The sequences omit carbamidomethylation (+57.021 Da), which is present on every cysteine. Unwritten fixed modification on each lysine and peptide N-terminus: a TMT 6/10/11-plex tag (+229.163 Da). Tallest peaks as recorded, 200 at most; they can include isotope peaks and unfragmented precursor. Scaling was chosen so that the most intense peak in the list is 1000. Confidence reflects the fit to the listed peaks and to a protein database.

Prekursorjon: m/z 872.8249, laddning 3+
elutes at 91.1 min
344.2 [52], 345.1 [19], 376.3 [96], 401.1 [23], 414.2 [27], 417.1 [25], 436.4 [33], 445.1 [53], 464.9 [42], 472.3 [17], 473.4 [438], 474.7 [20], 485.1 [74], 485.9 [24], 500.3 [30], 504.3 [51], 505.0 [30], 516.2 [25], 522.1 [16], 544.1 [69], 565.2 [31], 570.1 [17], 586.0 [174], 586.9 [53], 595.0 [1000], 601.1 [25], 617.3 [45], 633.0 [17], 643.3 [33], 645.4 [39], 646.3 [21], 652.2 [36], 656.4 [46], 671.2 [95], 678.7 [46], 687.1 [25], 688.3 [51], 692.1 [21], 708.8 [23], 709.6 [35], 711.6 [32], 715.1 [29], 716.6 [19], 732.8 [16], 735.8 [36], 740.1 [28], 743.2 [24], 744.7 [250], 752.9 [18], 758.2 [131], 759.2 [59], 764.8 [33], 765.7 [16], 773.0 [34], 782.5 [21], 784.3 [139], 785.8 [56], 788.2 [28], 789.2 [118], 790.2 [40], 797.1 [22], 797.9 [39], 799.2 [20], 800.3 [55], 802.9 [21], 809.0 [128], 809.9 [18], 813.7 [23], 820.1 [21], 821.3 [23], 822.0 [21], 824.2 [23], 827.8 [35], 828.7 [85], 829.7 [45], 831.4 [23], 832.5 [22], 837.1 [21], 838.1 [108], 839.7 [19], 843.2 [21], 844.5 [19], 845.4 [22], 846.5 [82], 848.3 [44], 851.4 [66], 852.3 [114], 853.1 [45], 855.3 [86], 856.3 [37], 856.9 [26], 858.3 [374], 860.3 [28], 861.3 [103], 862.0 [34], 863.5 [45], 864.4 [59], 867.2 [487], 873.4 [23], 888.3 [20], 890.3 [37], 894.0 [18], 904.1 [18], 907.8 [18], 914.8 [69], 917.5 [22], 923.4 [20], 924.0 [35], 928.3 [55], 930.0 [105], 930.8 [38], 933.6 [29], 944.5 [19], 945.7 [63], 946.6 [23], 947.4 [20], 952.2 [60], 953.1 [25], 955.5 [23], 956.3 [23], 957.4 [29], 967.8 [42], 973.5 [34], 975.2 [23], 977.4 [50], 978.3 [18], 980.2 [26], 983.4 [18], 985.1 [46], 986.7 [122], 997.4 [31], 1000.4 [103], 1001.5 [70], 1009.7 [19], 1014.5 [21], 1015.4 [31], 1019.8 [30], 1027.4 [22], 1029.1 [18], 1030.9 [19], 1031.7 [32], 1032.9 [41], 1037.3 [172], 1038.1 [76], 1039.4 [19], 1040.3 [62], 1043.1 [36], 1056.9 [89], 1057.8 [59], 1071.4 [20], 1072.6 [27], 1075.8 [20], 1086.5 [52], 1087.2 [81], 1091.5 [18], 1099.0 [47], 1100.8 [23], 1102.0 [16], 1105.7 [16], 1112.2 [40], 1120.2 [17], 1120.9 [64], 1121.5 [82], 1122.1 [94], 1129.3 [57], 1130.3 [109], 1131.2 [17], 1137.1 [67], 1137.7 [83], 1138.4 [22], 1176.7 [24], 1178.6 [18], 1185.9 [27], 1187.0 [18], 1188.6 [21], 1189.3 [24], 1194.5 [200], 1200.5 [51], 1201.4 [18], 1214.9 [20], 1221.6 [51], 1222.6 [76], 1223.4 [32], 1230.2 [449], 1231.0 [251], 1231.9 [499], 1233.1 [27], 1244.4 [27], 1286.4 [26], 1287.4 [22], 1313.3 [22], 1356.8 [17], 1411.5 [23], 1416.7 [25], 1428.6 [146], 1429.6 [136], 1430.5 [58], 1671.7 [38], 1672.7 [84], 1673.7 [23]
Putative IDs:
1. NTVTLLEEALDQDRTALQK - 0.99
Error: -0.3 ppm; Backbone bonds with an ion: 12 of 18; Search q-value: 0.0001; Protein match: Arf-GAP with SH3 domain, ANK repeat and PH domain-containing protein 1 (Asap1, Q9QWY8); Location: 55-73; Residues whose order the peaks leave open: N1-T2, L6-E7, L10-D11, Q12-D13, R14-T15, A16-L17
Marked peaks: 445.1 b2 | 473.4 y6^2+ or y10^3+ | 516.2 a3 | 544.1 b3 | 595.0 y8^2+ | 671.2 y4-NH3 | 688.3 y4 | 744.7 y11^2+ | 758.2 b5 | 759.2 b5 13C | 809.0 y12^2+ | 930.0 y14^2+ | 986.7 y15^2+ | 1000.4 b7 | 1001.5 b7 13C | 1037.3 y16^2+ | 1056.9 b17^2+ | 1121.5 b18^2+ | 1188.6 y8 | 1200.5 b9 | 1201.4 b9 13C | 1416.7 y10 | 1428.6 b11 | 1429.6 b11 13C | 1671.7 b13

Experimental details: Sampled organism(s): Mus musculus. Digestion was done with trypsin. Note that fragmentation was by CID. Fragment masses are of low resolution, good to about 0.5 m/z.